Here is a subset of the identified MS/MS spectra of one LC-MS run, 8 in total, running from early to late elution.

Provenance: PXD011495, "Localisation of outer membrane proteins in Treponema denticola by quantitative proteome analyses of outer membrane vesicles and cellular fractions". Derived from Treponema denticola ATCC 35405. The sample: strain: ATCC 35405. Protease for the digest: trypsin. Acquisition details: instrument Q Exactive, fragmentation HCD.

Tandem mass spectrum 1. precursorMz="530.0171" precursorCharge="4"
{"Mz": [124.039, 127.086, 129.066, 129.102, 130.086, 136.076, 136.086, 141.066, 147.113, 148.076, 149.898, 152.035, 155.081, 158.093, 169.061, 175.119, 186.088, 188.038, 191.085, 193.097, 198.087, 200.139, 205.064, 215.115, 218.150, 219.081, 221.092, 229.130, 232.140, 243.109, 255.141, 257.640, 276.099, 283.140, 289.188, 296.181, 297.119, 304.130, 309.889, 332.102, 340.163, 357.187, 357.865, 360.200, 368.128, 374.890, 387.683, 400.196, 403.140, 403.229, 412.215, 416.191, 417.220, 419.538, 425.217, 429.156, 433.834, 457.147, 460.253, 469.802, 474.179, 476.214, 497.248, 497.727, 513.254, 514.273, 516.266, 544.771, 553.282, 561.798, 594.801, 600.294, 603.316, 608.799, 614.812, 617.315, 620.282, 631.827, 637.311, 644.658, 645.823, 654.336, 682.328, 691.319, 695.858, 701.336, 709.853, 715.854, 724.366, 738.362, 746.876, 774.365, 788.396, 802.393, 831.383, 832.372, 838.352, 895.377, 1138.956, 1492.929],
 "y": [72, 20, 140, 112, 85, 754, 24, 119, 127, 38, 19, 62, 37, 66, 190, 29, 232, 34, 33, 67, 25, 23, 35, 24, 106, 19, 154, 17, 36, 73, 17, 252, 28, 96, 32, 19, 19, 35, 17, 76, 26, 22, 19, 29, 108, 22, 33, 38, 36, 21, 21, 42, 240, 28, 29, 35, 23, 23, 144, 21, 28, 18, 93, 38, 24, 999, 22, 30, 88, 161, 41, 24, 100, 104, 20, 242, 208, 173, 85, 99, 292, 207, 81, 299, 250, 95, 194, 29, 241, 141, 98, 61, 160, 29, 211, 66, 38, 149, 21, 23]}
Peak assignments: 175.119 = y1 +R; 232.140 = y2 +G; 360.200 = y3 +Q; 417.220 = y4 +G; 514.273 = y5 +P; 257.640 = y5^2; 644.658 = y19^3; 186.088 = b2 +GQ; 243.109 = b3 +G; 513.254 = b5 +NR; 738.362 = b7 +PQ; 553.282 = b11^2; 617.315 = b12^2 +Q; 645.823 = b13^2 +G; 709.853 = b14^2 +Q; 802.393 = b16^2 +GQ; 400.196 = y4-NH3; 497.248 = y5-NH3; 682.328 = y7-NH3; 169.061 = b2-NH3; 516.266 = b10-NH3^2; 544.771 = b11-NH3^2; 608.799 = b12-NH3^2; 637.311 = b13-NH3^2; 701.336 = b14-NH3^2; 158.093 = a2; 215.115 = a3; 283.140 = internal-GQP; 340.163 = internal-PGGQ
Match: GQGNRPQRPGGQGQGQPGQGR
Estimated probability: 0.99
Alternative assignments: none
Molecular formula: C83H137N37O29; Calculated mass: 2116.0383 Da

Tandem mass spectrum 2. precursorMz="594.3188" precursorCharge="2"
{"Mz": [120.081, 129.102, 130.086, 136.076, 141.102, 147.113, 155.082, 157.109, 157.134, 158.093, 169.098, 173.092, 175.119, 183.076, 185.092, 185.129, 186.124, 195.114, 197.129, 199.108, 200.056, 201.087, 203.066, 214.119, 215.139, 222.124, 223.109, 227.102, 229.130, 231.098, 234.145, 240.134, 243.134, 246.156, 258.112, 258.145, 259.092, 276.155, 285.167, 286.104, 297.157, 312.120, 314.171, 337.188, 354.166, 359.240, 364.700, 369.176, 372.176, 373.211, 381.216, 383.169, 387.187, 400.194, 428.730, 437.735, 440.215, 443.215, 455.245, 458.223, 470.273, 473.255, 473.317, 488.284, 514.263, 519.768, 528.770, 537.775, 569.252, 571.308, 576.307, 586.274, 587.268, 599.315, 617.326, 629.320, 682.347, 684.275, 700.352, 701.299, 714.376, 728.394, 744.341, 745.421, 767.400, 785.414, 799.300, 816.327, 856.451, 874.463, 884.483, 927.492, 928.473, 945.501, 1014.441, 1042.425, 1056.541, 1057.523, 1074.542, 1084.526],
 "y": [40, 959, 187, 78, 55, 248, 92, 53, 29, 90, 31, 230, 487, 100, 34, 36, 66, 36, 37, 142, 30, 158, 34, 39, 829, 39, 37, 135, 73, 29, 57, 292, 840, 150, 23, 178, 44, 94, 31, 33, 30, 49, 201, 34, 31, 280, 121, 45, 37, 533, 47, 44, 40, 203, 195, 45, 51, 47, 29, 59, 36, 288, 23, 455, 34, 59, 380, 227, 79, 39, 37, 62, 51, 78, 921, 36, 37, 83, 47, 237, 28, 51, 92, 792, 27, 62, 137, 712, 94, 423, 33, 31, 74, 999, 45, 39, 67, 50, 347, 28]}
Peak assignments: 175.119 = y1 +R; 246.156 = y2 +A; 359.240 = y3 +L; 488.284 = y4 +E; 617.326 = y5 +E; 745.421 = y6 +K; 373.211 = y6^2; 874.463 = y7 +E; 437.735 = y7^2; 945.501 = y8 +A; 473.255 = y8^2; 1074.542 = y9 +E; 537.775 = y9^2; 243.134 = b2 +IE; 314.171 = b3 +A; 443.215 = b4 +E; 571.308 = b5 +K; 700.352 = b6 +E; 157.109 = y1-H2O; 158.093 = y1-NH3; 229.130 = y2-NH3; 470.273 = y4-H2O; 599.315 = y5-H2O; 728.394 = y6-NH3; 364.700 = y6-NH3^2; 856.451 = y7-H2O; 428.730 = y7-H2O^2; 927.492 = y8-H2O; 928.473 = y8-NH3; 1056.541 = y9-H2O; 1057.523 = y9-NH3; 528.770 = y9-H2O^2; 682.347 = b6-H2O; 215.139 = a2; 157.134 = internal-LA-CO; 173.092 = internal-EA-CO; 183.076 = internal-EA-H2O; 185.129 = internal-LA; 201.087 = internal-EA; 231.098 = internal-EE-CO; 240.134 = internal-EK-H2O; 258.145 = internal-EK; 259.092 = internal-EE; 354.166 = internal-EEL-H2O; 369.176 = internal-EKE-H2O; 372.176 = internal-EEL; 387.187 = internal-EKE; 458.223 = internal-EAEK
Match: IEAEKEELAR
Estimated probability: 0.99
Alternative assignments: none
Molecular formula: C50H86N14O19; Calculated mass: 1186.6194 Da
Probable second peptide in the scan: RQDWDDPEK [z=2] - 147.113 = y1; 276.155 = y2; 285.167 = b2; 400.194 = b3; 586.274 = b4; 701.299 = b5; 816.327 = b6; 1042.425 = b8

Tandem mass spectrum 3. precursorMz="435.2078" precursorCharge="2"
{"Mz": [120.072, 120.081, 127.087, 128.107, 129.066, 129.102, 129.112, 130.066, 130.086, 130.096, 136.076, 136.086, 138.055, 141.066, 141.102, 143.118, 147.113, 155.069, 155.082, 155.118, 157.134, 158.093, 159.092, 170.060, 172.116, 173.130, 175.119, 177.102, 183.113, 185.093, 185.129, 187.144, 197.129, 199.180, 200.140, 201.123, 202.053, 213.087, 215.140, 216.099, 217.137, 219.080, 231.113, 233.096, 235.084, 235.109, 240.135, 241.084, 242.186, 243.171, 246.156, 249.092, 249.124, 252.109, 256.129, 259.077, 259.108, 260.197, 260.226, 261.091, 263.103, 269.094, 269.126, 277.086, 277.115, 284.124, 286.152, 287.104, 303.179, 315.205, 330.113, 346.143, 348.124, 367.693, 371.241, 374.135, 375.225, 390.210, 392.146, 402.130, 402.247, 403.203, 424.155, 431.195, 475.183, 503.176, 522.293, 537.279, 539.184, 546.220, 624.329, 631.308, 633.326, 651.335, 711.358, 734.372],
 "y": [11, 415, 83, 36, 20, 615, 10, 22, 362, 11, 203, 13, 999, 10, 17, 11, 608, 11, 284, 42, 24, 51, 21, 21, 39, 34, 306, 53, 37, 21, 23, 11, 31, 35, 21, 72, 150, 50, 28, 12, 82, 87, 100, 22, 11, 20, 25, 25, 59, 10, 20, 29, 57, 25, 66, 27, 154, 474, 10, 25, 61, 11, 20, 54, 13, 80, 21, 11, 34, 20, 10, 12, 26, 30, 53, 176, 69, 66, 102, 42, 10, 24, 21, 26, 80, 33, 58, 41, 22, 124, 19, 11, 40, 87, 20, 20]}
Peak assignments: 147.113 = y1 +K; 260.197 = y2 +I; 375.225 = y3 +D; 522.293 = y4 +F; 651.335 = y5 +E; 219.080 = b2 +AM(ox); 348.124 = b3 +E; 129.102 = y1-H2O; 130.086 = y1-NH3; 242.186 = y2-H2O; 243.171 = y2-NH3; 633.326 = y5-H2O; 734.372 = y6-CH4SO; 155.082 = b2-CH4SO; 284.124 = b3-CH4SO; 330.113 = b3-H2O; 431.195 = b4-CH4SO; 546.220 = b5-CH4SO; 374.135 = internal-EFD-H2O; 392.146 = internal-EFD; 424.155 = internal-M(ox)EF; 539.184 = internal-M(ox)EFD; 120.081 = Imm-F
Match: AM(ox)EFDIK
Estimated probability: 0.98
Alternative assignments: none
Molecular formula: C38H60N8O13S; Calculated mass: 868.4001 Da

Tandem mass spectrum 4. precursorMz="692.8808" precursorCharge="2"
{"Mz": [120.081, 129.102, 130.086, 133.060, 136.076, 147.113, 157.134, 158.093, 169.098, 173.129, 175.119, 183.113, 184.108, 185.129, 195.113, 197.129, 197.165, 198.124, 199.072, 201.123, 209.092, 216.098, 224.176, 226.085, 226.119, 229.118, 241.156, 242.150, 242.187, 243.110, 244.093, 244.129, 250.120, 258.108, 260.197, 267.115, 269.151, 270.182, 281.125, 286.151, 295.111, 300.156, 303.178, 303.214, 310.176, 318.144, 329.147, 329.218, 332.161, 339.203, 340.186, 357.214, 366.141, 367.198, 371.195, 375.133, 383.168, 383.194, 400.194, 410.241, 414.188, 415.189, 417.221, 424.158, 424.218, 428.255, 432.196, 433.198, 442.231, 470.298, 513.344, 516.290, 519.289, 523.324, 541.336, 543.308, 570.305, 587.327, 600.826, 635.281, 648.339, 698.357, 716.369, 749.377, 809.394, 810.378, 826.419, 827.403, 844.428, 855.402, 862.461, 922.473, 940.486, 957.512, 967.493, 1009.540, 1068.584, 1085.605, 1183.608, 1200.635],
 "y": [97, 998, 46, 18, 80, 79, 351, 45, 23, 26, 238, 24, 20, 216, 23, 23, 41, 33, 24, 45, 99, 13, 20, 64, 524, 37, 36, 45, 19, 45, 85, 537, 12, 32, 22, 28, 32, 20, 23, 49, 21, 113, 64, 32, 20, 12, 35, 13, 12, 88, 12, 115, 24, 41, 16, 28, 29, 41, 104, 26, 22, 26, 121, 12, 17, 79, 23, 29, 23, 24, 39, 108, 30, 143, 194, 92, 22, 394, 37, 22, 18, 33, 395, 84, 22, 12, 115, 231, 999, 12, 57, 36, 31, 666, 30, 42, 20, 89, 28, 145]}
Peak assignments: 175.119 = y1 +R; 303.178 = y2 +Q; 417.221 = y3 +N; 516.290 = y4 +V; 587.327 = y5 +A; 716.369 = y6 +E; 844.428 = y7 +Q; 957.512 = y8 +I; 1085.605 = y9 +K; 543.308 = y9^2; 1200.635 = y10 +D; 600.826 = y10^2; 185.129 = b2 +AL; 300.156 = b3 +D; 428.255 = b4 +K; 541.336 = b5 +I; 158.093 = y1-NH3; 286.151 = y2-NH3; 400.194 = y3-NH3; 570.305 = y5-NH3; 698.357 = y6-H2O; 826.419 = y7-H2O; 827.403 = y7-NH3; 940.486 = y8-NH3; 1068.584 = y9-NH3; 1183.608 = y10-NH3; 410.241 = b4-H2O; 523.324 = b5-H2O; 157.134 = a2; 513.344 = a5; 201.123 = internal-LD-CO; 229.118 = internal-LD; 242.150 = internal-IQ; 242.187 = internal-KI; 243.110 = internal-NQ; 244.129 = internal-DK; 258.108 = internal-QE; 329.147 = internal-QEA; 357.214 = internal-LDK; 371.195 = internal-IQE; 442.231 = internal-IQEA; 470.298 = internal-LDKI
Match: ALDKIQEAVNQR
Estimated probability: 0.99
Alternative assignments: none
Molecular formula: C58H101N19O20; Calculated mass: 1383.7470 Da

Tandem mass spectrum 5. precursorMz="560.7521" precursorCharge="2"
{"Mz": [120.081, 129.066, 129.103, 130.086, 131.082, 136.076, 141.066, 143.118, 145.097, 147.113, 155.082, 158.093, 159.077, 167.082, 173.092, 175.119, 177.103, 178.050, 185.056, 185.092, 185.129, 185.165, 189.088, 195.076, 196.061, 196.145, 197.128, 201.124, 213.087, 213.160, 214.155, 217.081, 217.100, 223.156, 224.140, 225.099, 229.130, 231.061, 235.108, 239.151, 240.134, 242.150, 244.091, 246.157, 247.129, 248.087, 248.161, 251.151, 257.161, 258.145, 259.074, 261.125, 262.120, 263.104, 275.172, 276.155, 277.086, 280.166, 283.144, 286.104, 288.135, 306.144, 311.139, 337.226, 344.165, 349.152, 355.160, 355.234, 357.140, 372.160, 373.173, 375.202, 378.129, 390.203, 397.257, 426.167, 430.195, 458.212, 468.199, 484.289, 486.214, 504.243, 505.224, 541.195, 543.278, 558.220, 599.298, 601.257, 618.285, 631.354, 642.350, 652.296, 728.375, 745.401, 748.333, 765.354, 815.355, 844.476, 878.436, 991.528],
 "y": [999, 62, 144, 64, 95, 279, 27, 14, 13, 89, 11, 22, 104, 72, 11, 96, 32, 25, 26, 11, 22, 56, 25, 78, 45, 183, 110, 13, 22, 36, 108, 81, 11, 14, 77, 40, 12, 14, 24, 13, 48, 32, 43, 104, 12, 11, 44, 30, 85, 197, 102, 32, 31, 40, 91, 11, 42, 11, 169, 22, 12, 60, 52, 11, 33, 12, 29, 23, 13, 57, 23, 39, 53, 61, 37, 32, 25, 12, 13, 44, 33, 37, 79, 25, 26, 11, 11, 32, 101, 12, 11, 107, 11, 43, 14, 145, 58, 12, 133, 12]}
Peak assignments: 147.113 = y1 +K; 275.172 = y2 +Q; 390.203 = y3 +D; 505.224 = y4 +D; 652.296 = y5 +F; 815.355 = y6 +Y; 159.077 = b2 +TG; 306.144 = b3 +F; 129.103 = y1-H2O; 130.086 = y1-NH3; 257.161 = y2-H2O; 258.145 = y2-NH3; 373.173 = y3-NH3; 141.066 = b2-H2O; 288.135 = b3-H2O; 131.082 = a2; 378.129 = internal-FDD; 426.167 = internal-YFD; 541.195 = internal-YFDD; 120.081 = Imm-F; 136.076 = Imm-Y
Match: TGFYFDDQK
Estimated probability: 0.99
Alternative assignments: none
Molecular formula: C52H69N11O17; Calculated mass: 1119.4873 Da
Probable second peptide in the scan: QLLFNEEAR [z=2] - 175.119 = y1; 242.150 = b2; 246.157 = y2; 355.234 = b3; 375.202 = y3; 504.243 = y4; 618.285 = y5; 765.354 = y6; 878.436 = y7; 991.528 = y8

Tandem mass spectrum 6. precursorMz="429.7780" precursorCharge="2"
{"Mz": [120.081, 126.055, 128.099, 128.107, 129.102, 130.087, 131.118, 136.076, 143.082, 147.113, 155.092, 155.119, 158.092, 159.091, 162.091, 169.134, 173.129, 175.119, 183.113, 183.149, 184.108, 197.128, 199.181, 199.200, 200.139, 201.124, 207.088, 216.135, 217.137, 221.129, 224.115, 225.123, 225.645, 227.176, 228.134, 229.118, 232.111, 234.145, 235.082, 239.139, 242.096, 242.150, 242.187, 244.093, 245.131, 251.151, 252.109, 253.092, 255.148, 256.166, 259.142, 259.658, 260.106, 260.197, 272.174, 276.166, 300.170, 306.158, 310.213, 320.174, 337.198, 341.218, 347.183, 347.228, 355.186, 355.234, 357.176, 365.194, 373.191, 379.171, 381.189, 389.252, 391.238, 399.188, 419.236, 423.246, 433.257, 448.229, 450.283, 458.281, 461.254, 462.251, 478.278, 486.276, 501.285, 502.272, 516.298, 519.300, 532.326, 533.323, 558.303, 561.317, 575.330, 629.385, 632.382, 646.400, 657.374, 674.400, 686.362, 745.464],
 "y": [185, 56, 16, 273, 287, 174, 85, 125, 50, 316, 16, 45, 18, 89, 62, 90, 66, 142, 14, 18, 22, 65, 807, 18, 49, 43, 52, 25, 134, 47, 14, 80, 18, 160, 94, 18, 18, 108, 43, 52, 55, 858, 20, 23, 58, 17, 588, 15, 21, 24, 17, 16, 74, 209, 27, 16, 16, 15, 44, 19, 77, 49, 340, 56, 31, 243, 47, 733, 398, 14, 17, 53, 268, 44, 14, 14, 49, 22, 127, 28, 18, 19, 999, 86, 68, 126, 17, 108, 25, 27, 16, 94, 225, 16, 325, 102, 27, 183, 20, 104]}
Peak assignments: 147.113 = y1 +K; 260.197 = y2 +I; 391.238 = y3 +M; 519.300 = y4 +Q; 632.382 = y5 +L; 745.464 = y6 +I; 227.176 = b2 +II; 129.102 = y1-H2O; 130.087 = y1-NH3; 242.187 = y2-H2O; 501.285 = y4-H2O; 502.272 = y4-NH3; 199.181 = a2; 355.234 = internal-ILQ; 373.191 = internal-LQM; 486.276 = internal-ILQM
Match: IILQMIK
Estimated probability: 0.99
Alternative assignments: none
Molecular formula: C40H75N9O9S; Calculated mass: 857.5408 Da

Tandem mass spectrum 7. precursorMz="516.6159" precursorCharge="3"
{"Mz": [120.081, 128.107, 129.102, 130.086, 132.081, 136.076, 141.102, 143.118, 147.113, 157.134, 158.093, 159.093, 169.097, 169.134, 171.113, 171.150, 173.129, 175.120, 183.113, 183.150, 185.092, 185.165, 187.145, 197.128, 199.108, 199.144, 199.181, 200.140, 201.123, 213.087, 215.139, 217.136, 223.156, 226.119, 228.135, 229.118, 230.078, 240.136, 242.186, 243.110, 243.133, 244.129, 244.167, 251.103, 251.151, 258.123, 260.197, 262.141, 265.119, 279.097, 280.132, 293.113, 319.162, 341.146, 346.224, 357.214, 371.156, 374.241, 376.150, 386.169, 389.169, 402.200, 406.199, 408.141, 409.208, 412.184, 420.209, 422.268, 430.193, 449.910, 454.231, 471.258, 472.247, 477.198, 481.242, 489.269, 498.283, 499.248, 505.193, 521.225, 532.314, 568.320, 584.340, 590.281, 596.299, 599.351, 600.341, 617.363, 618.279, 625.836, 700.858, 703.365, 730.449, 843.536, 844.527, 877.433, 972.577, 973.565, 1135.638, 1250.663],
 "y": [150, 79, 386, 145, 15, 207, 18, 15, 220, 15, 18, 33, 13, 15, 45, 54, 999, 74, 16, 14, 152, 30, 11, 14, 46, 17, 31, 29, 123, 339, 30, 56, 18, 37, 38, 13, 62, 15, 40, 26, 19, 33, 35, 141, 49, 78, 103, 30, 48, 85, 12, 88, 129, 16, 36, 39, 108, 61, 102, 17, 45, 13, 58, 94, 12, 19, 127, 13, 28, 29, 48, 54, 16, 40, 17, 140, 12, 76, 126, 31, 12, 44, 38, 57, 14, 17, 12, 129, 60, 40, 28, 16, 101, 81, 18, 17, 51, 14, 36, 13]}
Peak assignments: 147.113 = y1 +K; 260.197 = y2 +L; 374.241 = y3 +N; 489.269 = y4 +D; 617.363 = y5 +K; 730.449 = y6 +L; 843.536 = y7 +L; 422.268 = y7^2; 972.577 = y8 +E; 1135.638 = y9 +Y; 568.320 = y9^2; 1250.663 = y10 +D; 625.836 = y10^2; 449.910 = y11^3 +P; 201.123 = b2 +SL; 129.102 = y1-H2O; 130.086 = y1-NH3; 242.186 = y2-H2O; 357.214 = y3-NH3; 471.258 = y4-H2O; 472.247 = y4-NH3; 599.351 = y5-H2O; 600.341 = y5-NH3; 183.113 = b2-H2O; 173.129 = a2; 376.150 = internal-PDY; 406.199 = internal-YEL; 408.141 = internal-DYE; 505.193 = internal-PDYE; 521.225 = internal-DYEL; 618.279 = internal-PDYEL; 136.076 = Imm-Y
Match: SLPDYELLKDNLK
Estimated probability: 0.99
Alternative assignments: none
Molecular formula: C70H114N16O23; Calculated mass: 1546.8243 Da

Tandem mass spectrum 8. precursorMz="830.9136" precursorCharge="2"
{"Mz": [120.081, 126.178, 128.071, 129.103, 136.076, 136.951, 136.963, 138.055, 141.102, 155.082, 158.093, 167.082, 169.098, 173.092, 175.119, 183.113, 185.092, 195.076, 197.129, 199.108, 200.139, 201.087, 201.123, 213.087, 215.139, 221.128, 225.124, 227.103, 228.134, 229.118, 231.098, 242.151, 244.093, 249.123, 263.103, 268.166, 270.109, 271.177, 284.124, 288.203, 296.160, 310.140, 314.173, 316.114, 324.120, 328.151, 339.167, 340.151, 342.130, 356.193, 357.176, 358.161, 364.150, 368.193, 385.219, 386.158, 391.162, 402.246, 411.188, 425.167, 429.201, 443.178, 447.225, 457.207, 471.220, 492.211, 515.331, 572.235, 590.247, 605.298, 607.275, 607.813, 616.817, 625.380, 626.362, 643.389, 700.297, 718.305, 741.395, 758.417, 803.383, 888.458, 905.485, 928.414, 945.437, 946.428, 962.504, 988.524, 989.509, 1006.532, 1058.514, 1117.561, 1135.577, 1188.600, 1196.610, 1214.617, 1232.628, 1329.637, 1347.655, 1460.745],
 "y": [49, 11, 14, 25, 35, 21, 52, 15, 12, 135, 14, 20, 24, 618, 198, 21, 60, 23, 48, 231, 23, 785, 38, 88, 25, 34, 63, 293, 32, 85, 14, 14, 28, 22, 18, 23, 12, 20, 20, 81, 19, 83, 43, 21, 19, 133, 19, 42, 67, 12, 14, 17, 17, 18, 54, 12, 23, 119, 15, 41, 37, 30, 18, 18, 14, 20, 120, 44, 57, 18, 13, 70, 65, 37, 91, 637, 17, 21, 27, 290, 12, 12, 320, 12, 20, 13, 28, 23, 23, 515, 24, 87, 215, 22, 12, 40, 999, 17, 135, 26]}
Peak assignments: 175.119 = y1 +R; 288.203 = y2 +I; 402.246 = y3 +N; 515.331 = y4 +L; 643.389 = y5 +Q; 758.417 = y6 +D; 905.485 = y7 +F; 1006.532 = y8 +T; 1135.577 = y9 +E; 1232.628 = y10 +P; 616.817 = y10^2; 1347.655 = y11 +D; 1460.745 = y12 +I; 201.087 = b2 +AE; 314.173 = b3 +I; 429.201 = b4 +D; 158.093 = y1-NH3; 271.177 = y2-NH3; 385.219 = y3-NH3; 626.362 = y5-NH3; 741.395 = y6-NH3; 888.458 = y7-NH3; 988.524 = y8-H2O; 989.509 = y8-NH3; 1117.561 = y9-H2O; 1214.617 = y10-H2O; 607.813 = y10-H2O^2; 1329.637 = y11-H2O; 296.160 = b3-H2O; 411.188 = b4-H2O; 173.092 = a2; 185.092 = internal-DP-CO; 199.108 = internal-PE-CO; 200.139 = internal-LN-CO; 201.123 = internal-ID-CO; 213.087 = internal-DP; 221.128 = internal-TF-CO; 227.103 = internal-PE; 228.134 = internal-LN; 229.118 = internal-ID; 231.098 = internal-ET; 242.151 = internal-QL; 244.093 = internal-DQ; 249.123 = internal-TF; 263.103 = internal-FD; 310.140 = internal-PET-H2O; 324.120 = internal-DPE-H2O; 328.151 = internal-PET; 340.151 = internal-EID-H2O; 342.130 = internal-DPE; 356.193 = internal-QLN; 357.176 = internal-DQL; 358.161 = internal-EID; 364.150 = internal-TFD; 391.162 = internal-FDQ; 443.178 = internal-DPET; 471.220 = internal-DQLN; 492.211 = internal-TFDQ; 590.247 = internal-PETFD; 718.305 = internal-PETFDQ; 120.081 = Imm-F
Match: AEIDPETFDQLNIR
Estimated probability: 0.99
Alternative assignments: none
Molecular formula: C72H113N19O26; Calculated mass: 1659.8104 Da